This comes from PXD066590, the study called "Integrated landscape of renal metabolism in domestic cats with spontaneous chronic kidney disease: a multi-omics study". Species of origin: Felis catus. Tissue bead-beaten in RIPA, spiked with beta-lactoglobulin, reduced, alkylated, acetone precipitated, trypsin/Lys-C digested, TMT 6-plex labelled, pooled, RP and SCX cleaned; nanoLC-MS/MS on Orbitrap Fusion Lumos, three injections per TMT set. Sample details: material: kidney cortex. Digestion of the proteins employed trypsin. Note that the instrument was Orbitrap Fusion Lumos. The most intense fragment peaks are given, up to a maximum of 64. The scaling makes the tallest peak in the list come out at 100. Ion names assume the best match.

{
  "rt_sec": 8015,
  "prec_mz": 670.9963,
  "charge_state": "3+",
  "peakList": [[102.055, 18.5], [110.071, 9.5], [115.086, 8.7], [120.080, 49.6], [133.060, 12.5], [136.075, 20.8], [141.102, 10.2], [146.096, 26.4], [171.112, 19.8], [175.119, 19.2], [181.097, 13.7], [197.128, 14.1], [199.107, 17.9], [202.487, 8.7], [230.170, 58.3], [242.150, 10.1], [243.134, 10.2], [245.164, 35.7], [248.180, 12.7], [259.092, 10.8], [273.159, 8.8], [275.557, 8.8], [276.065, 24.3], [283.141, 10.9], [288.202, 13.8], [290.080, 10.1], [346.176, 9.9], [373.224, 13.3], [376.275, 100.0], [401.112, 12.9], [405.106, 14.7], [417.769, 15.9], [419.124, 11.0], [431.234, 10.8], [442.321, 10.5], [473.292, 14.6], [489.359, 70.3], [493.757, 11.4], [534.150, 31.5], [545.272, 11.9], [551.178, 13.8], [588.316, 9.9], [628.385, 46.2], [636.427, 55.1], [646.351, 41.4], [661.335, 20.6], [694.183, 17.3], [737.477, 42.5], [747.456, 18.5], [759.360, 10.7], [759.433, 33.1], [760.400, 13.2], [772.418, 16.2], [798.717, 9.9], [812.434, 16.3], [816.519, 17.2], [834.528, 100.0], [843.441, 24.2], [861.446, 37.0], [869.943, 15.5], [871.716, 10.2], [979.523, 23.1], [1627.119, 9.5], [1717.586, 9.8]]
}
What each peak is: 376.275 -> y1, 489.359 -> y2, 636.427 -> y3, 737.477 -> y4, 834.528 -> y5, 417.769 -> y5²⁺, 276.065 -> b2, 405.106 -> b3, 534.150 -> b4, 694.183 -> b5, 816.519 -> y5-H2O, 346.176 -> int(PTF), 401.112 -> int(C(cam)EE-H2O), 419.124 -> int(C(cam)EE), 102.055 -> imm E, 120.080 -> imm F, 230.170 -> intact tag
Peptide call: DC(cam)EEC(cam)IQLEPTFIK(tmt)
Chance of being right: 99%
Also possible: none close
PTMs: carbamidomethylation on C2, carbamidomethylation on C5 and a TMT 6/10/11-plex tag on K14
Chemical formula: C84[13C]4H140N19[15N]O29S2
Precursor mass error: +1.5 ppm
Bond coverage: 9 of 13
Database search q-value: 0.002
Organism: Felis catus
Observed mass: 2009.967 Da